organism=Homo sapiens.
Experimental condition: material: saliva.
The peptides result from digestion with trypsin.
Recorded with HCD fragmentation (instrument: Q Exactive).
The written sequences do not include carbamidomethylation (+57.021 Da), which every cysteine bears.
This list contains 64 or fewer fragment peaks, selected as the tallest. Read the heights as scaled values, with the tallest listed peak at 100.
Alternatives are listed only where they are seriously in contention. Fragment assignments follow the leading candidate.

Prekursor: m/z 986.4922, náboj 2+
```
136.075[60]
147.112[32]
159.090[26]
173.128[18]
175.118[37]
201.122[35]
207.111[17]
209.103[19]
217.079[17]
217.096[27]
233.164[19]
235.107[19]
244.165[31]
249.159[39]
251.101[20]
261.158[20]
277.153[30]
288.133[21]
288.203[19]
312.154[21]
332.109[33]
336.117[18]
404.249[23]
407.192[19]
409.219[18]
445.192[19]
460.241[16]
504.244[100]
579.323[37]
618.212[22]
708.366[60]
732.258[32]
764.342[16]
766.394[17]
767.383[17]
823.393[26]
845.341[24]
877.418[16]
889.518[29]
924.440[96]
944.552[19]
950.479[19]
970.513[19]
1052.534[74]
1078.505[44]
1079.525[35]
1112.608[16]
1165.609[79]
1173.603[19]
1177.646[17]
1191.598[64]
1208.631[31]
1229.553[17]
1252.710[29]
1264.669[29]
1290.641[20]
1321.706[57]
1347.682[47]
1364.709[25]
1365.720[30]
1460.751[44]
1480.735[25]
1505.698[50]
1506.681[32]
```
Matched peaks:
* 924.440 = y8
* 1191.598 = y10-NH3
* 136.075 = imm. Y
* 708.366 = y6
* 1347.682 = y12-NH3
* 1078.505 = y9-NH3
* 579.323 = y5
* 175.118 = y1
* 201.122 = b2
* 332.109 = internal SED
* 1208.631 = y10
* 1365.720 = y12 isotope
* 823.393 = y7
* 1364.709 = y12
* 312.154 = b3-H2O
* 445.192 = b4
* 409.219 = y3
* 173.128 = a2
* 336.117 = internal DYG
* 877.418 = b8
* 764.342 = b7
Peptide: LSEDYGVLK(+43.01)TDEGIAYR
Certainty: 65%
Next best: another sequence or form (prob. 35%)